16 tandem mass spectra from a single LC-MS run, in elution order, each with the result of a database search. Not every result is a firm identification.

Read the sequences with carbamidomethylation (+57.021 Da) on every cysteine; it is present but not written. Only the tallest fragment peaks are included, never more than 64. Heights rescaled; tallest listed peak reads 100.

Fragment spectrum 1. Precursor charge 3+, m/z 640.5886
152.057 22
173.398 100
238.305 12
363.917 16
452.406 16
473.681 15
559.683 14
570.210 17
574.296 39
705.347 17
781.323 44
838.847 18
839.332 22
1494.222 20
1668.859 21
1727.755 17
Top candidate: DQDPSSHDDSMMAAEQR
Conf.: 90%
PTMs: none
Mass error: +0.9 ppm
Bonds covered: 4 of 16
Organism: Ferrimicrobium acidiphilum
Interpreted peaks: {"y(5)": 574.296, "y(6)": 705.347, "y(14)++": 781.323, "y(15)++": 838.847}

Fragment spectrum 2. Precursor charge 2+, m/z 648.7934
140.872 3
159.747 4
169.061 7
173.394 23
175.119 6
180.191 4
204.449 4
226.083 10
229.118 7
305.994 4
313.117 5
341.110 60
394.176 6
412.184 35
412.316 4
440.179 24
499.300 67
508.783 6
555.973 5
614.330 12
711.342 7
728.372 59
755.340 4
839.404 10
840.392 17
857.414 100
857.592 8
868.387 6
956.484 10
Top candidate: AN(-nh3)GDVENDPNLR
Conf.: 75%
Interpreted peaks: {"b(2)": 169.061, "y(1)": 175.119, "b(3)": 226.083, "int VE": 229.118, "a(4)": 313.117, "b(4)": 341.110, "a(5)": 412.184, "b(5)": 440.179, "y(4)": 499.300, "y(5)": 614.330, "y(6)-NH3": 711.342, "y(6)": 728.372, "y(7)-H2O": 839.404, "y(7)-NH3": 840.392, "y(7)": 857.414, "y(8)": 956.484}

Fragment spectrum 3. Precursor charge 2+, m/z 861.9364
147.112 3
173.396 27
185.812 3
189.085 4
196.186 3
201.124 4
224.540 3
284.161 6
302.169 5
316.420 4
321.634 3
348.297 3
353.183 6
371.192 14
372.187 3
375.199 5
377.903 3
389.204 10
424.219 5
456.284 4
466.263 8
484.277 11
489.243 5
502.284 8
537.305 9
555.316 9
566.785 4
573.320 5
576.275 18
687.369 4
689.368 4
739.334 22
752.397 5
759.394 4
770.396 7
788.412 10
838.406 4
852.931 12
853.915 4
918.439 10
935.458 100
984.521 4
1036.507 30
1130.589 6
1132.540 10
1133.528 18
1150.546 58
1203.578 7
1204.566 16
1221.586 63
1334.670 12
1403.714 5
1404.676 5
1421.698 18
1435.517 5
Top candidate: TSLSLANTPVYSNNNK
Conf.: 99%
PTMs: none
Mass error: -0.1 ppm
Bonds covered: 13 of 15
Organism: Ferrimicrobium acidiphilum
Interpreted peaks: {"y(1)": 147.112, "b(2)": 189.085, "int SL": 201.124, "b(3)-H2O": 284.161, "b(3)": 302.169, "b(4)-H2O": 371.192, "y(3)": 375.199, "b(4)": 389.204, "b(5)-H2O": 484.277, "y(4)": 489.243, "b(5)": 502.284, "b(6)-H2O": 555.316, "b(6)": 573.320, "y(5)": 576.275, "b(7)": 687.369, "y(6)": 739.334, "y(14)-NH3++": 759.394, "b(8)-H2O": 770.396, "b(8)": 788.412, "y(7)": 838.406, "p-H2O++": 852.931, "y(8)-NH3": 918.439, "y(8)": 935.458, "b(10)": 984.521, "y(9)": 1036.507, "b(11)-NH3": 1130.589, "y(10)-H2O": 1132.540, "y(10)-NH3": 1133.528, "y(10)": 1150.546, "y(11)-H2O": 1203.578, "y(11)-NH3": 1204.566, "y(11)": 1221.586, "y(12)": 1334.670, "y(13)-H2O": 1403.714, "y(13)-NH3": 1404.676, "y(13)": 1421.698}

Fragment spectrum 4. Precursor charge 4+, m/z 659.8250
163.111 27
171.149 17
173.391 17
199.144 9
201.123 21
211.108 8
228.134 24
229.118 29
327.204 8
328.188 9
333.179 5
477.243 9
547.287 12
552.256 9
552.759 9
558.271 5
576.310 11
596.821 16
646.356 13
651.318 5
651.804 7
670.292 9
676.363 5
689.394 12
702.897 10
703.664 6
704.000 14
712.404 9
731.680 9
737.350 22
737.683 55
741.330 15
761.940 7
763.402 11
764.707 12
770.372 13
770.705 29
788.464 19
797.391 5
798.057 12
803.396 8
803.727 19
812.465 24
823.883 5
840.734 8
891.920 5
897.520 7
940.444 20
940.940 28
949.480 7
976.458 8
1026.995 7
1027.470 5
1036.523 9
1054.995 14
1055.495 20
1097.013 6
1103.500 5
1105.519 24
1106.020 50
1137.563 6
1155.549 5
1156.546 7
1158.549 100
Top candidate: VQVVTGTAPHGQ(deam)GHETSWSMIVADK
Conf.: 90%
PTMs: deamidation on Q12
Mass error: +0.3 ppm
Bonds covered: 14 of 24
Organism: Ferrimicrobium acidiphilum
Interpreted peaks: {"b(2)-NH3": 211.108, "b(2)": 228.134, "b(3)": 327.204, "y(3)": 333.179, "y(18)+++": 651.318, "y(6)": 676.363, "y(20)+++": 704.000, "y(21)+++": 737.683, "y(7)": 763.402, "y(22)+++": 770.705, "y(23)+++": 803.727, "y(15)++": 823.883, "y(17)++": 940.940, "y(8)": 949.480, "y(18)++": 976.458, "y(19)++": 1026.995, "y(9)": 1036.523, "y(20)++": 1055.495, "y(21)-H2O++": 1097.013, "y(21)++": 1106.020, "y(10)": 1137.563, "y(22)++": 1155.549}

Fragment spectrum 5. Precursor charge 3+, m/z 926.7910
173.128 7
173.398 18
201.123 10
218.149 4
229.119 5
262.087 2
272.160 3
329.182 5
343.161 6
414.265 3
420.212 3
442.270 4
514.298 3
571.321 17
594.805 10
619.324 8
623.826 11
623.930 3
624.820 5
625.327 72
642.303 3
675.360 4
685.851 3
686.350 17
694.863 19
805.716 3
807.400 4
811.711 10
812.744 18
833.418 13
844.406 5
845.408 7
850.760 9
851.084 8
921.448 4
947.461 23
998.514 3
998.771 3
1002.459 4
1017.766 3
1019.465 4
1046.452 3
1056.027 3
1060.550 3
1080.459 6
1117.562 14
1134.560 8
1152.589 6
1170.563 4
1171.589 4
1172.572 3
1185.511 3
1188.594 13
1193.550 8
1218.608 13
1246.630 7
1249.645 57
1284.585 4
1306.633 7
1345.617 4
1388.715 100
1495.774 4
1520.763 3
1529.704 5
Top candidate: VENPAGTNGQSEVFVPPSGHVAGVW(ox)AR
Conf.: 35%
Interpreted peaks: {"a(2)": 201.123, "b(2)": 229.119, "b(3)": 343.161, "y(12)++": 625.327, "y(6)": 675.360, "y(24)+++": 812.744, "y(25)+++": 850.760, "y(19)++": 998.514, "y(22)++": 1134.560, "y(11)": 1152.589, "y(24)++": 1218.608, "y(12)": 1249.645, "y(14)": 1495.774, "b(15)": 1529.704}

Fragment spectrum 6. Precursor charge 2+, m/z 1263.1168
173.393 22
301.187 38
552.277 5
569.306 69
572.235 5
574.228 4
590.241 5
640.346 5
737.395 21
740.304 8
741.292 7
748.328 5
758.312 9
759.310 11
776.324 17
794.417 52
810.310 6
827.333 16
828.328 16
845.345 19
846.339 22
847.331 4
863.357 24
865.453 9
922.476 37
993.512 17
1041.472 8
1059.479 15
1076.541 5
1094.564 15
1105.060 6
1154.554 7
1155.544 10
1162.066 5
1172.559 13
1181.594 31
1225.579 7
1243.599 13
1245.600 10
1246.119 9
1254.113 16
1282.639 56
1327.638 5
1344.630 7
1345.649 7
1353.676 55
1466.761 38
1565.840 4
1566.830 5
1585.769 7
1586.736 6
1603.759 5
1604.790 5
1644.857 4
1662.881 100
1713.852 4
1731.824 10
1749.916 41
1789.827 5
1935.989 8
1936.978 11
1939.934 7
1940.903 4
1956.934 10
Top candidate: TTN(deam)GTNWSPVLATSTAGAGPAPGNPGK
Conf.: 70%
Other candidates: TTNGTN(deam)WSPVLATSTAGAGPAPGNPGK (25%)
Organism: Ferrimicrobium acidiphilum
Interpreted peaks (top candidate): {"y(3)": 301.187, "y(6)-NH3": 552.277, "y(6)": 569.306, "b(6)-H2O": 572.235, "b(6)": 590.241, "y(7)": 640.346, "y(8)": 737.395, "a(7)": 748.328, "b(7)-H2O": 758.312, "b(7)": 776.324, "y(9)": 794.417, "b(8)-H2O": 845.345, "b(8)": 863.357, "y(10)": 865.453, "y(11)": 922.476, "y(12)": 993.512, "b(10)-H2O": 1041.472, "b(10)": 1059.479, "y(13)-H2O": 1076.541, "y(13)": 1094.564, "b(11)-H2O": 1154.554, "b(11)-NH3": 1155.544, "y(25)++": 1162.066, "b(11)": 1172.559, "y(14)": 1181.594, "b(12)-H2O": 1225.579, "b(12)": 1243.599, "p-H2O++": 1254.113, "y(15)": 1282.639, "y(16)": 1353.676, "y(17)": 1466.761, "y(18)": 1565.840, "y(18) isotope": 1566.830, "b(16)-NH3": 1586.736, "b(16)": 1603.759, "y(19)-H2O": 1644.857, "y(19)": 1662.881, "b(18)": 1731.824, "y(20)": 1749.916, "y(21)": 1935.989, "y(21) isotope": 1936.978, "b(21)": 1956.934}

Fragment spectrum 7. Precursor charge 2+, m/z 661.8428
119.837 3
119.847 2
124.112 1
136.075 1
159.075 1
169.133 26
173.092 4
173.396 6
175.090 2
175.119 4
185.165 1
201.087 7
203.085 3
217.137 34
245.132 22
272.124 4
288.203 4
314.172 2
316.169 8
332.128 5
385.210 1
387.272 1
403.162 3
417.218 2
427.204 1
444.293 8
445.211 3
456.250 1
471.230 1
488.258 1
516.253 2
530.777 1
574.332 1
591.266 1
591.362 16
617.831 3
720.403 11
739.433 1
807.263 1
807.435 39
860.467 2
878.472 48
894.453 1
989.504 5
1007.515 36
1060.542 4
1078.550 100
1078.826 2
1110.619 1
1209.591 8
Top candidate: LMAEASEFGVIR
Conf.: 99%
PTMs: none
Mass error: +0.8 ppm
Bonds covered: 11 of 11
Organism: Ferrimicrobium acidiphilum
Interpreted peaks: {"int AS": 159.075, "int AE-CO": 173.092, "int MA-CO": 175.090, "y(1)": 175.119, "int AE": 201.087, "int MA": 203.085, "a(2)": 217.137, "b(2)": 245.132, "int AEA": 272.124, "y(2)": 288.203, "b(3)": 316.169, "int MAE": 332.128, "y(3)": 387.272, "int MAEA": 403.162, "a(4)": 417.218, "b(4)-H2O": 427.204, "y(4)": 444.293, "b(4)": 445.211, "b(5)": 516.253, "y(10)-H2O++": 530.777, "y(5)-NH3": 574.332, "y(5)": 591.362, "y(6)": 720.403, "y(7)": 807.435, "y(8)-H2O": 860.467, "y(8)": 878.472, "y(9)-H2O": 989.504, "y(9)": 1007.515, "y(10)-H2O": 1060.542, "y(10)": 1078.550, "y(11)": 1209.591}

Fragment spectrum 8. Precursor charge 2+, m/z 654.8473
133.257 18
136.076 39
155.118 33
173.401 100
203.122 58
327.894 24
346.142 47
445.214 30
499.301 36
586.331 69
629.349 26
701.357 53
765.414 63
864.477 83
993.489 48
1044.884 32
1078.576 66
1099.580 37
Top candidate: VMDVVYQ(deam)VNLK
Conf.: 65%
Other candidates: VMDVVYQVN(deam)LK (20%)
Organism: Ferrimicrobium acidiphilum
Interpreted peaks (top candidate): {"Imm-Y": 136.076, "a(2)": 203.122, "b(3)": 346.142, "b(4)": 445.214, "y(6)": 765.414, "y(7)": 864.477, "y(9)": 1078.576}

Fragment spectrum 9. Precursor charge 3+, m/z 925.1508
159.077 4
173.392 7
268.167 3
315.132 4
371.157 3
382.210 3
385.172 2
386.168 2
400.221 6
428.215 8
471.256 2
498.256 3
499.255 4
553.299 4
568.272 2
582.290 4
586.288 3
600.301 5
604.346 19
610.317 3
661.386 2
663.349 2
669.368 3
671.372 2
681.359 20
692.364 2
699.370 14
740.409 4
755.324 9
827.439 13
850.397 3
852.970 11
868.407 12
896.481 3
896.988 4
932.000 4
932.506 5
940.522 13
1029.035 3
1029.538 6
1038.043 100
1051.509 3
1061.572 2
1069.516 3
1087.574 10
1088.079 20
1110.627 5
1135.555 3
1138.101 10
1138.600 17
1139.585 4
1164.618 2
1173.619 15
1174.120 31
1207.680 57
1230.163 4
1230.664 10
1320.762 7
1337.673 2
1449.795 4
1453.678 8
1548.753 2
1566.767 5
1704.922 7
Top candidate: GAN(deam)AIATVPDASPSAELPGIISATQHGVK
Conf.: 95%
PTMs: deamidation on N3
Mass error: +0.4 ppm
Bonds covered: 16 of 28
Organism: Ferrimicrobium acidiphilum
Interpreted peaks: {"int AS": 159.077, "int LPG": 268.167, "b(4)": 315.132, "int PDAS": 371.157, "int PSAE": 385.172, "a(5)": 400.221, "b(5)": 428.215, "a(6)": 471.256, "int PSAEL": 498.256, "b(6)": 499.255, "b(7)-H2O": 582.290, "b(7)": 600.301, "y(12)++": 604.346, "y(6)": 669.368, "a(8)": 671.372, "b(8)-H2O": 681.359, "b(8)": 699.370, "y(7)": 740.409, "y(8)": 827.439, "y(17)++": 852.970, "y(18)++": 896.481, "y(18)++ isotope": 896.988, "y(19)++": 932.000, "y(19)++ isotope": 932.506, "y(9)": 940.522, "y(21)-H2O++": 1029.035, "y(21)-NH3++": 1029.538, "y(21)++": 1038.043, "b(12)-H2O": 1051.509, "b(12)": 1069.516, "y(22)++": 1087.574, "y(22)++ isotope": 1088.079, "y(11)": 1110.627, "y(23)++": 1138.101, "y(23)++ isotope": 1138.600, "y(24)-H2O++": 1164.618, "y(24)++": 1173.619, "y(24)++ isotope": 1174.120, "y(12)": 1207.680, "y(25)++": 1230.163, "y(25)++ isotope": 1230.664, "y(13)": 1320.762, "y(14)": 1449.795, "b(16)": 1453.678, "b(17)-H2O": 1548.753, "b(17)": 1566.767, "y(17)": 1704.922}

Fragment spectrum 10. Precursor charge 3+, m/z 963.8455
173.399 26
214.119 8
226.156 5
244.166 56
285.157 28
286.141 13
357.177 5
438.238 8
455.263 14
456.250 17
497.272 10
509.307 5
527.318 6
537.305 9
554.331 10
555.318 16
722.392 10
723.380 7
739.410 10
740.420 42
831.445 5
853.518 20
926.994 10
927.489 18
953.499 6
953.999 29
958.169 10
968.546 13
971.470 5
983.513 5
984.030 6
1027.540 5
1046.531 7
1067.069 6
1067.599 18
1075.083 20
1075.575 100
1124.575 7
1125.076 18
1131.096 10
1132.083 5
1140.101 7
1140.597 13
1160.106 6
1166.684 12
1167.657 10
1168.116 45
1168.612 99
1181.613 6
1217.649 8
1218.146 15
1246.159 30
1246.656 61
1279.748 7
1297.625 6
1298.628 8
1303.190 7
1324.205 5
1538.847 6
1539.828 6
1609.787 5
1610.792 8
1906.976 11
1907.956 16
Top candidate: VNALGVGQPSIGQ(deam)Q(deam)GSDIVVDLPGVKDPK
Conf.: 30%
Other candidates: VNALGVGQ(deam)PSIGQ(deam)QGSDIVVDLPGVKDPK (30%); VNALGVGQ(deam)PSIGQQ(deam)GSDIVVDLPGVKDPK (30%)
Organism: Ferrimicrobium acidiphilum
Interpreted peaks (top candidate): {"b(2)": 214.119, "y(2)-H2O": 226.156, "y(2)": 244.166, "b(3)": 285.157, "b(5)-NH3": 438.238, "b(5)": 455.263, "int PGVKD": 497.272, "b(6)-NH3": 537.305, "b(6)": 554.331, "b(8)-NH3": 722.392, "b(8)": 739.410, "y(7)": 740.420, "y(8)": 853.518, "y(18)++": 927.489, "p-NH3+++": 958.169, "y(9)": 968.546, "y(19)++": 984.030, "y(20)++": 1027.540, "y(21)-H2O++": 1067.069, "y(10)": 1067.599, "b(12)-H2O": 1075.575, "y(22)-H2O++": 1131.096, "y(22)++": 1140.101, "y(22)++ isotope": 1140.597, "y(23)-NH3++": 1160.106, "y(11)": 1166.684, "y(23)++": 1168.612, "y(24)++": 1218.146, "y(25)++": 1246.656, "y(12)": 1279.748, "y(26)++": 1303.190, "y(15)": 1538.847, "b(17)": 1610.792}

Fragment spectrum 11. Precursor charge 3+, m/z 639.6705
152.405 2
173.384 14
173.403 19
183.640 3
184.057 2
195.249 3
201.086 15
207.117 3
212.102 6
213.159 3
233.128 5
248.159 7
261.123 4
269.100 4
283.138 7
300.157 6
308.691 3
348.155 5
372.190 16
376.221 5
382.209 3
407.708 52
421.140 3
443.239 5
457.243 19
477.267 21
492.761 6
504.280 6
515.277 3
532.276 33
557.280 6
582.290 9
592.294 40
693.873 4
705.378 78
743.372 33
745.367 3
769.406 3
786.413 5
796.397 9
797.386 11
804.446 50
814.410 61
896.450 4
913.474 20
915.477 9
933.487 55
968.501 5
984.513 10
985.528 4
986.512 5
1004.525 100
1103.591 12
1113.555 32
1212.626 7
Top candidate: PYSLAPNAVAEVIDTQTK
Conf.: 99%
PTMs: none
Mass error: +0.3 ppm
Bonds covered: 13 of 17
Organism: Ferrimicrobium acidiphilum
Interpreted peaks: {"int AE": 201.086, "int PN": 212.102, "int VI": 213.159, "a(2)": 233.128, "y(2)": 248.159, "b(2)": 261.123, "int APN": 283.138, "int VAE": 300.157, "b(3)": 348.155, "y(3)": 376.221, "int PNAV": 382.209, "y(4)": 477.267, "a(5)": 504.280, "b(5)": 532.276, "int PNAVAE": 582.290, "y(5)": 592.294, "y(6)": 705.378, "b(7)": 743.372, "a(8)": 786.413, "b(8)-H2O": 796.397, "b(8)-NH3": 797.386, "y(7)": 804.446, "b(8)": 814.410, "b(9)-NH3": 896.450, "b(9)": 913.474, "y(8)-H2O": 915.477, "y(8)": 933.487, "b(10)": 984.513, "y(9)-H2O": 986.512, "y(9)": 1004.525, "y(10)": 1103.591, "b(11)": 1113.555, "b(12)": 1212.626}

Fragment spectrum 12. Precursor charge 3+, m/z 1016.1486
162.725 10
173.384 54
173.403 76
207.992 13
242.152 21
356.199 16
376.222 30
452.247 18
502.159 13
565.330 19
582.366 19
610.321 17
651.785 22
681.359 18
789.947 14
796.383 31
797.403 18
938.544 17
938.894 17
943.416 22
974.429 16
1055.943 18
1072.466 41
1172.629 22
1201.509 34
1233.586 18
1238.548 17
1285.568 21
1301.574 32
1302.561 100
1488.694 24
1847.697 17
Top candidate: GLALNLNLQ(deam)YANGNTSVTQ(deam)EM(ox)DAYASAAK
Conf.: 50%
Other candidates: GLALNLN(deam)LQYANGNTSVTQ(deam)EM(ox)DAYASAAK (25%); GLALNLNLQYAN(deam)GNTSVTQ(deam)EM(ox)DAYASAAK (5%)
Interpreted peaks (top candidate): {"b(3)": 242.152, "y(4)": 376.222, "b(5)-NH3": 452.247, "b(6)-NH3": 565.330, "b(6)": 582.366, "y(6)": 610.321, "y(12)++": 651.785, "y(7)": 681.359, "y(8)": 796.383, "b(9)": 938.544, "y(9)": 943.416, "y(10)": 1072.466, "b(11)": 1172.629, "y(11)": 1201.509, "y(12)": 1302.561}

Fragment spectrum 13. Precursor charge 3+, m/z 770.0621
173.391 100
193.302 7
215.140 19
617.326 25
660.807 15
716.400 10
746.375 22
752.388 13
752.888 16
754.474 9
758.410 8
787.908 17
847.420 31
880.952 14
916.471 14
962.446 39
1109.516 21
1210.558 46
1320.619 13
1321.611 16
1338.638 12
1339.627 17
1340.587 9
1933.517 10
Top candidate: EIFGPIITVQTFDTEEEAIR
Conf.: 90%
PTMs: none
Mass error: +0.4 ppm
Bonds covered: 7 of 19
Organism: Ferrimicrobium acidiphilum
Interpreted peaks: {"a(2)": 215.140, "y(5)": 617.326, "y(11)-H2O++": 660.807, "y(6)": 746.375, "y(7)": 847.420, "y(8)": 962.446, "y(9)": 1109.516, "y(10)": 1210.558, "y(11)-H2O": 1320.619, "y(11)-NH3": 1321.611, "y(11)": 1338.638}

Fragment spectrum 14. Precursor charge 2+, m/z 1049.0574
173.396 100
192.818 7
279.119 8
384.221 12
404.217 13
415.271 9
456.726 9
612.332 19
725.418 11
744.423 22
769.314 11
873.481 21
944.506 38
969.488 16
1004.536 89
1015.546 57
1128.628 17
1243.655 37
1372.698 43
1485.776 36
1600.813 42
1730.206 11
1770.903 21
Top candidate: LAAAGLDLEDLAAQ(deam)LQVEGAK
Conf.: 98%
PTMs: deamidation on Q14
Mass error: +0.1 ppm
Bonds covered: 12 of 20
Organism: Ferrimicrobium acidiphilum
Interpreted peaks: {"b(5)": 384.221, "y(4)": 404.217, "b(7)": 612.332, "b(8)": 725.418, "y(7)": 744.423, "y(8)": 873.481, "y(9)": 944.506, "b(10)": 969.488, "y(10)": 1015.546, "y(11)": 1128.628, "y(12)": 1243.655, "y(13)": 1372.698, "y(14)": 1485.776, "y(15)": 1600.813, "y(17)": 1770.903}

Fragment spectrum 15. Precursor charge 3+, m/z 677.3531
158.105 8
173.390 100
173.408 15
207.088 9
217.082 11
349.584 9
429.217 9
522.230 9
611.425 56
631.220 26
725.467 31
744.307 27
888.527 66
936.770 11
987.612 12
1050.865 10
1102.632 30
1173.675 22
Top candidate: DEDAEAILADVYNPLILR
Conf.: 90%
PTMs: none
Mass error: +0.3 ppm
Bonds covered: 8 of 17
Organism: Ferrimicrobium acidiphilum
Interpreted peaks: {"a(2)": 217.082, "y(5)": 611.425, "b(6)": 631.220, "y(6)": 725.467, "b(7)": 744.307, "y(7)": 888.527, "y(8)": 987.612, "y(9)": 1102.632, "y(10)": 1173.675}

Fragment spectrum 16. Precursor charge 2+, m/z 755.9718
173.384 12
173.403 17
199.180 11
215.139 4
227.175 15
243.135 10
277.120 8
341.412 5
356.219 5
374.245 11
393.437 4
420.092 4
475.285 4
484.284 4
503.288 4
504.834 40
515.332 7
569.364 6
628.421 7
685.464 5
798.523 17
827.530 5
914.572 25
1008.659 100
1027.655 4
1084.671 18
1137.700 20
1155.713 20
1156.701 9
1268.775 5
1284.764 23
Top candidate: LIFQ(deam)PIGLLAAVVR
Conf.: 90%
PTMs: deamidation on Q4
Mass error: +0.5 ppm
Bonds covered: 6 of 13
Organism: Ferrimicrobium acidiphilum
Interpreted peaks: {"a(2)": 199.180, "b(2)": 227.175, "int FQ(deam)": 277.120, "b(3)": 374.245, "b(4)": 503.288, "y(10)++": 504.834, "y(5)": 515.332, "y(6)": 628.421, "y(8)": 798.523, "y(10)": 1008.659, "y(11)": 1137.700, "y(12)": 1284.764}

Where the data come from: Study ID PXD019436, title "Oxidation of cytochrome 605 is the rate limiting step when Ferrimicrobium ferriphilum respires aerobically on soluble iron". The sample derives from Ferrimicrobium acidiphilum DSM 19497. Sample conditions: run type: fraction series; strain: DSM 19497; material: cells; fraction: basic reverse phase fraction 10. The digestion used trypsin. The instrument was Orbitrap Fusion, and the fragmentation method was HCD.